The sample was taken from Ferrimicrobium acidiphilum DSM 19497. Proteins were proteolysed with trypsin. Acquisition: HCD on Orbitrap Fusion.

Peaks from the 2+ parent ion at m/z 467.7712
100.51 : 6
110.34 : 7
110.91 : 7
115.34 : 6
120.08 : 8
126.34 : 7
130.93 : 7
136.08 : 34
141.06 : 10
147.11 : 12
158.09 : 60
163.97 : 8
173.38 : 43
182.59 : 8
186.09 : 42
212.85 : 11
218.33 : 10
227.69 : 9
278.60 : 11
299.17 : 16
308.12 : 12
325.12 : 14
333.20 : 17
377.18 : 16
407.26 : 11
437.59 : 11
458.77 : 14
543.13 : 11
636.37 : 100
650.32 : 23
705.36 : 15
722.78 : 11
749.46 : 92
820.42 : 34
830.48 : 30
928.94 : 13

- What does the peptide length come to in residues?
  Residues: 9.

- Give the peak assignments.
  F immonium 120.08
y1 147.11
a2 158.09
b2 186.09
b3 299.17
internal SAAF 377.18
y3 407.26
prec-H2O++ 458.77
y6 636.37
y7 749.46

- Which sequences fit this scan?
  NALSAAFIK, fairly confident, 95%